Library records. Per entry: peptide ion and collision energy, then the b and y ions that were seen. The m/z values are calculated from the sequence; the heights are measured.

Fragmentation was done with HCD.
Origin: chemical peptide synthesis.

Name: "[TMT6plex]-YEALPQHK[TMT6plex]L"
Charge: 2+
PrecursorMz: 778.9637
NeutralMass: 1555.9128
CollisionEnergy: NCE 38
mzs: [393.2336,426.2687,489.3598,522.2761,593.3132,626.4187,706.3973,713.4164,754.4773,803.4501,851.5300,931.5087,964.6141,1035.6512,1068.5675,1164.6938]
intensities: [22.0,4.0,33.0,43.0,79.0,32.0,76.0,19.0,5.0,5.0,100.0,13.0,10.0,10.0,9.0,8.0]
label: ["b1","y5 2+","y2","b2","b3","y3","b4","b8 2+","y4","b5","y5","b6","y6","y7","b7","y8"]

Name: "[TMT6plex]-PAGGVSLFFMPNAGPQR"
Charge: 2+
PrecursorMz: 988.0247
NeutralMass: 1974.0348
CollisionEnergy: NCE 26
mzs: [175.1190,303.1775,327.2230,398.2601,400.2303,455.2816,457.2518,512.3030,528.2889,611.3714,642.3318,698.4034,739.3846,811.4875,870.4250,958.5559,1017.4935,1105.6244,1164.5619,1236.6648,1277.6460,1364.6780,1447.7605,1463.7463,1518.7976,1520.7678,1575.8191,1577.7893,1648.8264,1800.9304]
intensities: [35.0,2.0,3.0,63.0,10.0,36.0,24.0,48.0,20.0,70.0,5.0,52.0,92.0,60.0,36.0,71.0,50.0,83.0,59.0,100.0,33.0,80.0,14.0,15.0,17.0,26.0,13.0,56.0,23.0,18.0]
label: ["y1","y2","b1","b2","y3","b3","y4","b4","y5","b5","y6","b6","y7","b7","y8","b8","y9","b9","y10","b10","y11","y12","b12","y13","b13","y14","b14","y15","y16","b16"]

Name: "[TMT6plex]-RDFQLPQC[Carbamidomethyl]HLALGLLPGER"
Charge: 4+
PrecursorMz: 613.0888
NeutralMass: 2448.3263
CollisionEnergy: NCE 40
mzs: [175.1190,229.6215,251.1528,324.6870,361.1830,386.2713,388.7163,445.2583,458.2358,471.2416,493.7847,501.2982,508.9363,532.6153,557.8140,571.3198,589.3171,637.8293,648.3667,684.4039,706.3588,741.4254,762.9008,776.4252,798.4193,854.5094,854.9614,883.4721,889.5093,925.5466,1038.6306,1114.6206,1175.6896,1274.6514]
intensities: [28.0,8.0,11.0,2.0,7.0,2.0,19.0,48.0,69.0,28.0,19.0,6.0,14.0,14.0,98.0,19.0,3.0,100.0,4.0,12.0,47.0,64.0,8.0,10.0,8.0,48.0,2.0,5.0,23.0,65.0,16.0,11.0,2.0,5.0]
label: ["y1","y4 2+","b2 2+","b3 2+","y3","b1","b4 2+","b5 2+","y4","b9 3+","b6 2+","b2","b10 3+","b11 3+","b7 2+","y5","b13 3+","b8 2+","b3","y6","b9 2+","y7","b10 2+","b4","b11 2+","y8","b12 2+","b13 2+","b5","y9","y10","b7","y11","b8"]

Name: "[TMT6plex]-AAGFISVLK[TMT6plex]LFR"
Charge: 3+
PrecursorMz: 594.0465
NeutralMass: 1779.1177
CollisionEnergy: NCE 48
mzs: [175.1190,301.2073,322.1874,372.2444,429.2659,435.2714,576.3343,673.4340,689.4184,776.4504,792.5293,875.5188,905.6134,988.6029,1004.6818,1091.7139,1204.7979]
intensities: [96.0,49.0,12.0,32.0,89.0,14.0,100.0,6.0,31.0,38.0,5.0,11.0,8.0,6.0,6.0,24.0,7.0]
label: ["y1","b1","y2","b2","b3","y3","b4","b9 2+","b5","b6","y4","b7","y5","b8","y6","y7","y8"]

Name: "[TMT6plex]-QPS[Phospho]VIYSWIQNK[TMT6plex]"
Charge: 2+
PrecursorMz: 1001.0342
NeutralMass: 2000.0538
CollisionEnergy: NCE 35
mzs: [358.2288,376.2757,455.2816,490.3187,618.3773,731.4613,834.4324,917.5406,1004.5726,1167.6360,1280.7201,1379.7885]
intensities: [100.0,24.0,3.0,17.0,26.0,12.0,4.0,9.0,15.0,16.0,9.0,5.0]
label: ["b1","y1","b2","y2","y3","y4","b5","y5","y6","y7","y8","y9"]

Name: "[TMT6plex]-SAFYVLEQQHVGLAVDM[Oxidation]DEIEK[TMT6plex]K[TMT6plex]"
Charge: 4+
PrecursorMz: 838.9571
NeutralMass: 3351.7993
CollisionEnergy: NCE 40
mzs: [317.2022,367.2704,376.2757,388.2393,431.7917,456.2599,488.3338,535.3077,552.8551,610.3685,683.8862,698.3711,716.8748,733.5336,741.3997,766.4089,790.9339,797.4395,826.4525,862.5762,886.9803,910.5236,911.5052,936.5145,961.0394,975.6603,994.0280,1029.5690,1039.5662,1104.7029,1167.6248,1219.7299,1295.6833,1366.7653,1432.7422]
intensities: [7.0,11.0,21.0,13.0,5.0,2.0,10.0,37.0,25.0,6.0,4.0,80.0,16.0,9.0,2.0,7.0,2.0,100.0,4.0,12.0,3.0,48.0,27.0,2.0,3.0,6.0,2.0,2.0,44.0,6.0,24.0,6.0,25.0,2.0,2.0]
label: ["b1","y2 2+","y1","b2","y3 2+","y7 3+","y4 2+","b3","y5 2+","y6 2+","y7 2+","b4","b10 2+","y2","y8 2+","b11 2+","y9 2+","b5","y10 2+","y3","b14 2+","b6","y12 2+","b15 2+","y13 2+","y4","b16 2+","y14 2+","b7","y5","b8","y6","b9","y7","b10"]

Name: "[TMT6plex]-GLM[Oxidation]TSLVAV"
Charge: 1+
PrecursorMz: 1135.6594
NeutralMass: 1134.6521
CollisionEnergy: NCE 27
mzs: [287.1917,400.2757,401.2758,547.3112,648.3588,735.3909,736.3909,848.4749,849.4750,947.5433,1018.5804]
intensities: [4.8,18.1,10.8,18.1,14.5,19.3,31.3,36.1,100.0,43.4,13.3]
label: ["b1","b2","y4","b3","b4","b5","y7","b6","y8","b7","b8"]